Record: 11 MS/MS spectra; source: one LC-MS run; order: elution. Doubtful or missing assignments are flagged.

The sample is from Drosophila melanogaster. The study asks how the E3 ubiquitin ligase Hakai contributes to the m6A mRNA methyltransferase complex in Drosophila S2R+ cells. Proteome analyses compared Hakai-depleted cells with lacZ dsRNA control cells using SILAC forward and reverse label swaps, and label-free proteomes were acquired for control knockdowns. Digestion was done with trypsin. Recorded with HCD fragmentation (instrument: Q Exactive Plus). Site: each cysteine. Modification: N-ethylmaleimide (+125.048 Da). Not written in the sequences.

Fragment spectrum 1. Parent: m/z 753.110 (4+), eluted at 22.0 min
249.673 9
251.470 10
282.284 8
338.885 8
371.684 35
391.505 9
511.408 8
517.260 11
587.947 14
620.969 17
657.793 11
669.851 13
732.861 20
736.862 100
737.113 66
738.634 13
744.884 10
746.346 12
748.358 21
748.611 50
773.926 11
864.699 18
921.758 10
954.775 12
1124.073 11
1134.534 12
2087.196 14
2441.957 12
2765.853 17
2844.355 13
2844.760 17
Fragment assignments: -
Sequences that fit: not identified
Neutral mass: 3008.411 Da

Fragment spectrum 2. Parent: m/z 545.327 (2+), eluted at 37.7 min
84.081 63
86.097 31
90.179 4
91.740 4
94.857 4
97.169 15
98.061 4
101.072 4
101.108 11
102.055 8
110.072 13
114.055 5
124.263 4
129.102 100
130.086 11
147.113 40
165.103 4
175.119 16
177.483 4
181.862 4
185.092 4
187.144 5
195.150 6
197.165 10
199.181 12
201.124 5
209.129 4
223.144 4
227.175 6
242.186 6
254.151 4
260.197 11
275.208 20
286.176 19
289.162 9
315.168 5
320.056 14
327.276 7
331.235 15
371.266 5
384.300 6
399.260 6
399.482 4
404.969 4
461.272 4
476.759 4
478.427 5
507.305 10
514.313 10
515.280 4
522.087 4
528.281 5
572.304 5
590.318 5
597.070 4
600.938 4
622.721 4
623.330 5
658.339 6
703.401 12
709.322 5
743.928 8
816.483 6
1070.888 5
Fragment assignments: -
Sequences that fit: unidentified
Neutral mass: 1088.639 Da

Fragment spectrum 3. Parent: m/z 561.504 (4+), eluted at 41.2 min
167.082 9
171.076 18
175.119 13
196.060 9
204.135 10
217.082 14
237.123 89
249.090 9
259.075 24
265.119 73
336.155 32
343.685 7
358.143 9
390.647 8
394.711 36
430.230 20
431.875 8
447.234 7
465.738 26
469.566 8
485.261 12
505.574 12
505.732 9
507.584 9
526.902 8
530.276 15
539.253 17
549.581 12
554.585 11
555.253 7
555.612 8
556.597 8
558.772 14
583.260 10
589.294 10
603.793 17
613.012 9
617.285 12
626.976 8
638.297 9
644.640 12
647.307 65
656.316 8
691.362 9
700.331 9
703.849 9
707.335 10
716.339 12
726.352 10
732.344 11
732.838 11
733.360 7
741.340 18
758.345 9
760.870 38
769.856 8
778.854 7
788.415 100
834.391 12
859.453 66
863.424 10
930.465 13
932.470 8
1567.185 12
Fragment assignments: y9++ 603.793, y10++ 647.307, y10+++ 431.875, y11++ 703.849, y11+++ 469.566, y13++ 760.870, y13+++ 507.584, y14++ 834.391, y14+++ 556.597, y17+++ 656.316, y10-H2O++ 638.297, b2-H2O 259.075, b3-H2O 358.143, a2 249.090
Sequences that fit:
1. EM(+15.99)VEAM(+15.99)GGISSEHHHEFRK [leaning]
Neutral mass: 2241.987 Da

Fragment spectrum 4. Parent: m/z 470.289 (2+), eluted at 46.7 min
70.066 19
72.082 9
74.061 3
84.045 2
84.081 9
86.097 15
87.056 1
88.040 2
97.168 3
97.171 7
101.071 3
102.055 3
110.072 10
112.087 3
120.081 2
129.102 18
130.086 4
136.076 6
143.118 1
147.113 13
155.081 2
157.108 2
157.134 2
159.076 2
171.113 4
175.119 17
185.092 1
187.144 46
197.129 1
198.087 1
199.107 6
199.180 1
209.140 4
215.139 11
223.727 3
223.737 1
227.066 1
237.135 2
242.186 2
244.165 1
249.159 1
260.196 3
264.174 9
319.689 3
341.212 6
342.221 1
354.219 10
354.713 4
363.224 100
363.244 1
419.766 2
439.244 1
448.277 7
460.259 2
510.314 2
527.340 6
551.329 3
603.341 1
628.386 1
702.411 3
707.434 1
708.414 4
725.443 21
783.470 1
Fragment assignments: y1 175.119, y4 527.340, y4++ 264.174, y5 628.386, y6 725.443, y6++ 363.224, y7++ 419.766, b2 215.139, y1-H2O 157.108, y4-NH3 510.314, y6-H2O 707.434, y6-NH3 708.414, y6-H2O++ 354.219, y6-NH3++ 354.713, b2-H2O 197.129, a1 74.061, a2 187.144, int(PT-CO) 171.113, int(PT) 199.107, int(PTPVR) 551.329, imm. P 70.066, imm. V 72.082, imm. L/I 86.097, imm. R-NH3 112.087
Sequences that fit:
1. TIPTPVRR [leaning]
Neutral mass: 938.563 Da

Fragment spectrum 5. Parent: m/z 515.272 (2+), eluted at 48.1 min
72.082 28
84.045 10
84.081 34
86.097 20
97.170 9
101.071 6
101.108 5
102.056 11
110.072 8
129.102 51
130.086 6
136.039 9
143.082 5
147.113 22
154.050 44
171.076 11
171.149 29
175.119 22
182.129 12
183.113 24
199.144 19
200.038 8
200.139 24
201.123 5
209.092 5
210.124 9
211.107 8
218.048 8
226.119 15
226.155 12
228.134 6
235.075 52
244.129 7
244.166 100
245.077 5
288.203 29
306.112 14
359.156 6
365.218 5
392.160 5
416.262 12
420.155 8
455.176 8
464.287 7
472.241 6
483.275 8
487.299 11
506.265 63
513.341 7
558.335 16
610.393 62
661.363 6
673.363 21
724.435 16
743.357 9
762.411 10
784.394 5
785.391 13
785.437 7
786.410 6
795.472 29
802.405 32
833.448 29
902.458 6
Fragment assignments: y1 147.113, y5 513.341, y6 610.393, y7 724.435, y8 795.472, b2 235.075, b3 306.112, b4 420.155, y1-H2O 129.102, y1-NH3 130.086, b2-CH4SO 171.076, a4 392.160, parent-CH4SO++ 483.275, parent-H2O++ 506.265, int(PPAV) 365.218, int(PPAVV) 464.287, imm. V 72.082, imm. K-NH3 84.081, imm. K 101.108
Sequences that fit:
1. SM(+15.99)ANPPAVVK [leaning]
Neutral mass: 1028.529 Da

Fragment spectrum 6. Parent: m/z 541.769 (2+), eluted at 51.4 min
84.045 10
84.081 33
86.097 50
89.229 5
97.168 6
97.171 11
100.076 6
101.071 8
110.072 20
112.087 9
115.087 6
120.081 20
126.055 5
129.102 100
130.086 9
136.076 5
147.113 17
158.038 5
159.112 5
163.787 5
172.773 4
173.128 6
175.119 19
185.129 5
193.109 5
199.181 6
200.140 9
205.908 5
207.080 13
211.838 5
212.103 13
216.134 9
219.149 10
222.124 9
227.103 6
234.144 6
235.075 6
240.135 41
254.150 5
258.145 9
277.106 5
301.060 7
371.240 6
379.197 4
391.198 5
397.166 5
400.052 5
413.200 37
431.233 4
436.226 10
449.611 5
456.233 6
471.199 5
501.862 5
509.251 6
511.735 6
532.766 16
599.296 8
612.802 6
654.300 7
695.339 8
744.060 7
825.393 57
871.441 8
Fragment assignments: y1 175.119, y3 371.240, y4 599.296, y6 825.393, y6++ 413.200, b2 258.145, b2-H2O 240.135, parent-H2O++ 532.766, imm. E-H2O 84.045, imm. K-NH3 84.081, imm. R-NH3 112.087
Sequences that fit:
1. EKPECPVR [doubtful]
Neutral mass: 1081.523 Da

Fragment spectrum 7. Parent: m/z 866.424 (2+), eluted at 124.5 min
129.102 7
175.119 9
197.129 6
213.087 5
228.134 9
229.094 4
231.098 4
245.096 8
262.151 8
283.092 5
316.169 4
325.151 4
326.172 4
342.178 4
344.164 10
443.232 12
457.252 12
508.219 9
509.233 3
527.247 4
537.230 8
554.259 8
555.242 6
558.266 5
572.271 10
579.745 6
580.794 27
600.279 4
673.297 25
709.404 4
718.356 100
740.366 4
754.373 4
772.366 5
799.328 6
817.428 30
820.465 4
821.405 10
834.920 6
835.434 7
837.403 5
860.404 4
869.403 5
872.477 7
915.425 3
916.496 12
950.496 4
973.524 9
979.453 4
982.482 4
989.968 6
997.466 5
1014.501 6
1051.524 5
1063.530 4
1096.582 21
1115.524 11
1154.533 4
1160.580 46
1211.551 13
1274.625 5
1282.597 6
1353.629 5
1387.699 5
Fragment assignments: -
Sequences that fit: no reliable match
Neutral mass: 1730.833 Da

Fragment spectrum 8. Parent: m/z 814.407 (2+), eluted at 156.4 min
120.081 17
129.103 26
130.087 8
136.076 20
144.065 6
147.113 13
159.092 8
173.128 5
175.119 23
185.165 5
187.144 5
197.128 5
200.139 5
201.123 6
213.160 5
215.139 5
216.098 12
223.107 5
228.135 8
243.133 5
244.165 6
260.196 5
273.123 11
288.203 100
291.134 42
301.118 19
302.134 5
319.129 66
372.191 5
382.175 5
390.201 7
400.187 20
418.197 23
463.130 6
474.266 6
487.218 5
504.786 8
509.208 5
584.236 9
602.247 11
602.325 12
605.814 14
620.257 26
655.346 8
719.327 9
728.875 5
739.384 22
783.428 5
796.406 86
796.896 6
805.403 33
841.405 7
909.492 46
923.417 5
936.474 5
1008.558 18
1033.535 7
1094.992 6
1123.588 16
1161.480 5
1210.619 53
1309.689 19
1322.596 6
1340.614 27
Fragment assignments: -
Sequences that fit: not identified
Neutral mass: 1626.799 Da

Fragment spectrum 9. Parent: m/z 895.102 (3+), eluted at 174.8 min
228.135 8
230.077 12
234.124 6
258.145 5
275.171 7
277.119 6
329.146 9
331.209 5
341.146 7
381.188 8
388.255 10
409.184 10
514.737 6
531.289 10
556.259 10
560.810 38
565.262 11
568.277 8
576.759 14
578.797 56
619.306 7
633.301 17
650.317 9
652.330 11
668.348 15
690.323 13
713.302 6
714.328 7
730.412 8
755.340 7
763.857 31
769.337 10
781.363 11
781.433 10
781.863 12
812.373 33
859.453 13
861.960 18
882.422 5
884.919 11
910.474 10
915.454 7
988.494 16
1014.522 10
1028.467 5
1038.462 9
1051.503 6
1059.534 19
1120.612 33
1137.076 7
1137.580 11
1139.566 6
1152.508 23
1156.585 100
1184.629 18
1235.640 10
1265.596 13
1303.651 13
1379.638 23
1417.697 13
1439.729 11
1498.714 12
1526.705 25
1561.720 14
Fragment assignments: -
Sequences that fit: no peptide assigned
Neutral mass: 2682.284 Da
Seems to contain ions of: NDVCRVPENINFPAEEENVLQK, charge 3, m/z 894.77; its peaks: b2 230.077, y2 275.171, b3 329.146, y3 388.255, b5 713.302, y6 730.412, b6 812.373, y7 859.453, y8 988.494, b8 1038.462, y9 1059.534, b9 1152.508, y10 1156.585, b10 1265.596, y11 1303.651, b11 1379.638, y12 1417.697, b12 1526.705

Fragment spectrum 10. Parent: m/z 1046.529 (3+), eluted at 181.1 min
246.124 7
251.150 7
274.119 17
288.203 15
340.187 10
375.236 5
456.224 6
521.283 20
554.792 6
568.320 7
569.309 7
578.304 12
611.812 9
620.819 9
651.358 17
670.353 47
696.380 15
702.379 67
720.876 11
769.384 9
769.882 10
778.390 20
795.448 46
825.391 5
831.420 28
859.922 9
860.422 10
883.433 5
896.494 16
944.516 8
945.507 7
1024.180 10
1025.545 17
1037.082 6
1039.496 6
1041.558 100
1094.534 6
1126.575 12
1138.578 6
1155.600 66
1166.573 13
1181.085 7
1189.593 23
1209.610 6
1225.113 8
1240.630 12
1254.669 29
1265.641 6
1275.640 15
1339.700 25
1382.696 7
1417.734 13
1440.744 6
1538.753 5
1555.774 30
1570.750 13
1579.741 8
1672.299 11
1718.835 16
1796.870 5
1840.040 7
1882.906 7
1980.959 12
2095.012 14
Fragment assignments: -
Sequences that fit: none found
Neutral mass: 3136.565 Da

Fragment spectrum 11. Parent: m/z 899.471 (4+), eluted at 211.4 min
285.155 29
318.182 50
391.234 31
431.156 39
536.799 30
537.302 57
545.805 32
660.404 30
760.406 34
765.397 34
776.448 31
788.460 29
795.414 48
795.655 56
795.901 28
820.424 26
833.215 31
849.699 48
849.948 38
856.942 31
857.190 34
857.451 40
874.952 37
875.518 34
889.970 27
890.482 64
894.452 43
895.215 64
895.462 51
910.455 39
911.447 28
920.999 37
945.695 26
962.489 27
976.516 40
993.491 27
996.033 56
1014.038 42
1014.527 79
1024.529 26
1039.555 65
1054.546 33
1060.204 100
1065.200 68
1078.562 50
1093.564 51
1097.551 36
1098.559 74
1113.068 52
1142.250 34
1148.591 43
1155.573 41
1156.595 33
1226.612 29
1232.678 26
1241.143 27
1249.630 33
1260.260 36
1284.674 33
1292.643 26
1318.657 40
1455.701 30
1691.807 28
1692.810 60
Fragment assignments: y10 1155.573, y11 1318.657, y12 1455.701, y28+++ 1014.527, y29+++ 1060.204, y31+++ 1142.250, y31++++ 856.942, b3 318.182, b10 1054.546, b19++ 976.516, parent-NH3++++ 895.215, y31++++ isotope 857.190, parent-NH3++++ isotope 895.462
Sequences that fit:
1. VAFVHDTAGRLETILAGLSSTHYTYQDTTSLVK [tentative]
Neutral mass: 3593.855 Da